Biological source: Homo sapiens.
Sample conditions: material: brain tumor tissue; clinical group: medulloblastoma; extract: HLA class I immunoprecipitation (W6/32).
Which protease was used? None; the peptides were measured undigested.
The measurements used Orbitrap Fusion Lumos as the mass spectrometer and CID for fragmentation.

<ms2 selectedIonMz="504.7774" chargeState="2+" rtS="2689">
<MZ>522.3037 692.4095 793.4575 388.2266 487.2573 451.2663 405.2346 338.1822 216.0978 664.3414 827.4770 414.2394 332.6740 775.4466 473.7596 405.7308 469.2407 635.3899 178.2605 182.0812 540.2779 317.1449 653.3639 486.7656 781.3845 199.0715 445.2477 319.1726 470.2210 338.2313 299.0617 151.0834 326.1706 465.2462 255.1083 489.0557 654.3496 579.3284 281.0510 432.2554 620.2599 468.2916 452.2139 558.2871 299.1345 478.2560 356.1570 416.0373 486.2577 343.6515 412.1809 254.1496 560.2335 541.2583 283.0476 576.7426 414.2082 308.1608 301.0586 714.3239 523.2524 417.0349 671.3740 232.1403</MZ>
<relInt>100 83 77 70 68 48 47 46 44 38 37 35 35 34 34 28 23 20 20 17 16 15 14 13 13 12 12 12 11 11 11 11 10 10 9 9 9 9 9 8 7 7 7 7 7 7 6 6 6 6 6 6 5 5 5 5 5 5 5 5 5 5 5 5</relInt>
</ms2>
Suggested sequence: TNTGLALRY
Posterior probability: 99%
Modifications: none; Molecular formula: C44H73N13O14; Matched intensity: 66%; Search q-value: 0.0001; Protein: von Willebrand factor (VWF, P04275); Position in protein: 1576-1584; Taxon: Homo sapiens
Peak assignments:
182.0812  y1+
199.0715  b2-NH3+
216.0978  b2+
299.1345  b3-H2O+
317.1449  b3+
338.1822  y2+
356.1570  b4-H2O+
388.2266  y7-H2O++
405.2346  b8-H2O++
405.7308  b8-NH3++
414.2394  b8++
445.2477  y8-H2O++
451.2663  y3+
469.2407  b5-H2O+
470.2210  b5-NH3+
522.3037  y4+
540.2779  b6-H2O+
541.2583  b6-NH3+
558.2871  b6+
635.3899  y5+
653.3639  b7-H2O+
654.3496  b7-NH3+
671.3740  b7+
692.4095  y6+
775.4466  y7-H2O+
793.4575  y7+
827.4770  b8+